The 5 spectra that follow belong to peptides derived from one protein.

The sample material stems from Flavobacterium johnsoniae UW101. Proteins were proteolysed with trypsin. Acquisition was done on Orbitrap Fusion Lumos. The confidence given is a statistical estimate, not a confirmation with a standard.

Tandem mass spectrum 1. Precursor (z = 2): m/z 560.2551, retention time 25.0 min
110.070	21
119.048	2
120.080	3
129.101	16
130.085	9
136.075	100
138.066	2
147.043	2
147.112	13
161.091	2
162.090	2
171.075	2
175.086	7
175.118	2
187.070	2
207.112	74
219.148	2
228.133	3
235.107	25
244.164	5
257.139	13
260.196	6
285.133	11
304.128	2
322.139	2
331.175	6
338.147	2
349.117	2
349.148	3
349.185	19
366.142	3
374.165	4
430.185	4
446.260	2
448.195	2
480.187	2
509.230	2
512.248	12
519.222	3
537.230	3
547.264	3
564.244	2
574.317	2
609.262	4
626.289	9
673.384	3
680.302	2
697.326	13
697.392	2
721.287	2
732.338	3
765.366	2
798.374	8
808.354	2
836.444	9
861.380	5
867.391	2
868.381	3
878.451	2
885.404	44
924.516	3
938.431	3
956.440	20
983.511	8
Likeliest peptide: YASTANYW[Oxidation]K
Estimated confidence: probable
Matched peaks: 129.101 y1-18, 130.085 y1-17, 136.075 Y immonium, 147.112 y1, 207.112 a2, 235.107 b2, 304.128 b3-18, 322.139 b3, 331.175 y2-18, 338.147 int. YW[Oxidation]-28, 349.148 int. ANY, 349.185 y2, 366.142 int. YW[Oxidation], 374.165 int. STAN, 480.187 int. NYW[Oxidation], 512.248 y3, 609.262 y4-17, 626.289 y4, 680.302 y5-17, 697.326 y5, 798.374 y6, 867.391 y7-18, 868.381 y7-17, 885.404 y7, 938.431 y8-18, 956.440 y8

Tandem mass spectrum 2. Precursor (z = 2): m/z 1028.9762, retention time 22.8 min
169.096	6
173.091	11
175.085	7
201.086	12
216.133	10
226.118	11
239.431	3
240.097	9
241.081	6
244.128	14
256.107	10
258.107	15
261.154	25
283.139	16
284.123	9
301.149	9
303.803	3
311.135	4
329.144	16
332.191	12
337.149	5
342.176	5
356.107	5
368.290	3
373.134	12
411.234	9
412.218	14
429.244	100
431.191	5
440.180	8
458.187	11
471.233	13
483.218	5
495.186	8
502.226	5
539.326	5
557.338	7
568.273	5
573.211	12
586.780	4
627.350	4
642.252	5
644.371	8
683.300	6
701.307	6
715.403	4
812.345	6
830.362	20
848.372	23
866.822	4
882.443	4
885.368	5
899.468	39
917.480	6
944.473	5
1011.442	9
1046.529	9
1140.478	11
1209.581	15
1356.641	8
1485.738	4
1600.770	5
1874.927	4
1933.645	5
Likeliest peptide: AEQEDKFYEW[Oxidation]ASKPANK
Estimated confidence: probable
Matched peaks: 169.096 int. PA, 173.091 a2, 201.086 b2, 216.133 int. SK, 240.097 int. EQ-18, 244.128 y2-17, 258.107 int. EQ, 261.154 y2, 283.139 int. PAN, 301.149 a3, 311.135 b3-18, 329.144 b3, 332.191 y3, 373.134 int. QED, 411.234 y4-18, 412.218 y4-17, 429.244 y4, 440.180 b4-18, 458.187 b4, 495.186 int. YEW[Oxidation], 557.338 y5, 568.273 int. KFYE, 573.211 b5, 627.350 y6-17, 642.252 int. FYEW[Oxidation], 644.371 y6, 683.300 b6-18, 701.307 b6, 715.403 y7, 830.362 b7-18, 848.372 b7, 899.468 y8-18, 917.480 y8, 1011.442 b8, 1046.529 y9, 1140.478 b9, 1209.581 y10, 1356.641 y11

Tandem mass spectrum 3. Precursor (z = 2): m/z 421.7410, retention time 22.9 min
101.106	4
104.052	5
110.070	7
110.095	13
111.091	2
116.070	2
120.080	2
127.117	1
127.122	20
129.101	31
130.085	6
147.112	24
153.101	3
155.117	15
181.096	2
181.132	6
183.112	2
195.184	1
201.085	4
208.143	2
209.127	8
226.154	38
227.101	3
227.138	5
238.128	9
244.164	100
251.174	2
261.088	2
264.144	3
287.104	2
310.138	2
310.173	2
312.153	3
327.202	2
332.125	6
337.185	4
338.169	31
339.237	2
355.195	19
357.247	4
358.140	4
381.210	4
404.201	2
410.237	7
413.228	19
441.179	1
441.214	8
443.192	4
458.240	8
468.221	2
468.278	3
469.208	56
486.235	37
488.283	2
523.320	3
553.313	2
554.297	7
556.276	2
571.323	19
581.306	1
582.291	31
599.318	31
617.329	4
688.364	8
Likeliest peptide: [Delta:H(2)C(2)]-KAEMLPK
Estimated confidence: probable
Matched peaks: 101.106 K immonium, 104.052 M immonium, 127.122 a1, 129.101 y1-18, 130.085 y1-17, 147.112 y1, 155.117 b1, 201.085 int. AE, 208.143 b2-18, 209.127 b2-17, 226.154 b2, 227.138 y2-17, 244.164 y2, 261.088 int. EM, 327.202 a3, 332.125 int. AEM, 337.185 b3-18, 338.169 b3-17, 339.237 y3-18, 355.195 b3, 357.247 y3, 413.228 precursor-17(2+), 458.240 a4, 468.221 b4-18, 469.208 b4-17, 486.235 b4, 488.283 y4, 571.323 a5, 581.306 b5-18, 582.291 b5-17, 599.318 b5, 617.329 y5, 688.364 y6

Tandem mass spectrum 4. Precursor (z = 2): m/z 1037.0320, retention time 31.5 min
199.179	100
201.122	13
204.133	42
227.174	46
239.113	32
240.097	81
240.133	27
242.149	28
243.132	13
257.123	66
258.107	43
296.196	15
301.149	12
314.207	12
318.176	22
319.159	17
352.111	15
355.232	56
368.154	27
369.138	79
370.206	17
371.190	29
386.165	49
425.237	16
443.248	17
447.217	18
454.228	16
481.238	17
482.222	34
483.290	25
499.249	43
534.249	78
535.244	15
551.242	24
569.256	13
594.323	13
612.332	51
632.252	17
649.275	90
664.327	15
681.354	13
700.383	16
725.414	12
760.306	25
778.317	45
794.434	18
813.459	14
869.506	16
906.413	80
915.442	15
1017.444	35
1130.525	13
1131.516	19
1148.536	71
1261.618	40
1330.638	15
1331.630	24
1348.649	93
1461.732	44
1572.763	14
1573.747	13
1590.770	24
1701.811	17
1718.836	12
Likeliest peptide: IIQQEISLIEKEN[Deamidated]SENGK
Estimated confidence: confident
Matched peaks: 199.179 a2, 201.122 int. IS, 204.133 y2, 227.174 b2, 240.097 int. QE-18, 242.149 int. IQ, 243.132 int. EI, 257.123 int. QQ, 258.107 int. QE, 296.196 int. ISL-18, 301.149 y3-17, 314.207 int. ISL, 318.176 y3, 355.232 b3, 368.154 int. QQE-18, 370.206 int. IQQ, 371.190 int. QEI, 386.165 int. QQE, 443.248 int. EISL, 447.217 y4, 483.290 b4, 499.249 int. IQQE, 534.249 y5, 594.323 b5-18, 612.332 b5, 632.252 y6-17, 649.275 y6, 725.414 b6, 760.306 y7-18, 778.317 y7, 794.434 b7-18, 906.413 y8, 915.442 y16-17(2+), 1017.444 y9-18, 1130.525 y10-18, 1131.516 y10-17, 1148.536 y10, 1261.618 y11, 1330.638 y12-18, 1331.630 y12-17, 1348.649 y12, 1461.732 y13, 1572.763 y14-18, 1573.747 y14-17, 1590.770 y14, 1701.811 y15-17, 1718.836 y15

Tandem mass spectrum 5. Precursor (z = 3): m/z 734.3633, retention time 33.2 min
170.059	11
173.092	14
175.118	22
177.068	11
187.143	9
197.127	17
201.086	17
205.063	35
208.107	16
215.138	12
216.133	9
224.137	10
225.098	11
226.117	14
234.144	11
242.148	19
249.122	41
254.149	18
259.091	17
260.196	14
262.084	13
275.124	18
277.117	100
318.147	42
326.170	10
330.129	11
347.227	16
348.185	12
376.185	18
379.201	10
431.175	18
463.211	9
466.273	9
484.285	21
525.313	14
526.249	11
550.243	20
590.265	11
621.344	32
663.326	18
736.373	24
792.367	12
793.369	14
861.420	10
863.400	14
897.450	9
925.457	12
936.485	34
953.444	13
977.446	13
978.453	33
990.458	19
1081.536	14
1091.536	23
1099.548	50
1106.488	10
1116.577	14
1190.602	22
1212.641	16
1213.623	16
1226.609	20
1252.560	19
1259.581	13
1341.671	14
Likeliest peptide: M[Oxidation]GLQLTAEEIYSIN[Deamidated]HHSLK
Estimated confidence: confident
Matched peaks: 177.068 a2, 205.063 b2, 254.149 b3-64, 260.196 y2, 318.147 b3, 330.129 int. AEE, 347.227 y3, 431.175 int. TAEE, 466.273 y4-18, 484.285 y4, 621.344 y5, 736.373 y6, 925.457 b9-64, 936.485 y8, 1081.536 y9-18, 1099.548 y9, 1212.641 y10, 1341.671 y11

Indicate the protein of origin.
Dipeptidyl-peptidase (Fjoh_0416, A5FMW8).

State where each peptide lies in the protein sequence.
MGLQLTAEEIYSINHHSLK (40-58), IIQQEISLIEKENSENGK (150-167), YASTANYWK (321-329), AEQEDKFYEWASKPANK (348-364), KAEMLPK (422-428).

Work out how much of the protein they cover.
70 of 714 residues, which is 10%.